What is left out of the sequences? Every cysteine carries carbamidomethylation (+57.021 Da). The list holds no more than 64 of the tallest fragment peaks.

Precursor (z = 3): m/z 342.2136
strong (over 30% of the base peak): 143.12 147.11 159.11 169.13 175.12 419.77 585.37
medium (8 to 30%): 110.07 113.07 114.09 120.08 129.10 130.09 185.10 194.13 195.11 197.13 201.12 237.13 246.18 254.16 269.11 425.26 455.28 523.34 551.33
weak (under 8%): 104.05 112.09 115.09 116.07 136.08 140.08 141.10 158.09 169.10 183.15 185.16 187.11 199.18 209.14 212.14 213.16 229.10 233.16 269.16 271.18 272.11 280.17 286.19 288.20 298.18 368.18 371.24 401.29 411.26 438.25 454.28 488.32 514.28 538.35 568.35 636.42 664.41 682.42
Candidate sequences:
* SVPRPSIIR (near certain, 99%)
Modified residues: none; Formula: C45H81N15O12; Precursor mass error: +0.1 ppm; Matched intensity: 42%; Source protein: TOM7 (tom7, V5ILY4); Location: 39-47; Taxon: Neurospora crassa; Neutral mass: 1023.619 Da; Order not fixed by the main ion series: S1-V2
Matched peaks:
112.09  imm(R-NH3)
158.09  y1-NH3
159.11  a2
169.10  b2-H2O
175.12  y1
187.11  b2
269.16  b5(2+)
271.18  y2-NH3
280.17  int. PSI-H2O
288.20  y2
298.18  int. PSI
371.24  y6(2+)
401.29  y3
411.26  y7-NH3(2+)
419.77  y7(2+)
438.25  int. PRPS
454.28  int. RPSI
488.32  y4
551.33  int. PRPSI
568.35  y5-NH3
585.37  y5
664.41  int. PRPSII

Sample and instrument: The analysed material came from Neurospora crassa. Conditions of this sample: strain: FGSC 2489; genotype: wild type; medium: Vogel's salts, pre-grown on 2% sucrose; treatment: cellobiose; dose: 0.5%; time: 2 minute. For digestion, trypsin was used. Run on Q Exactive.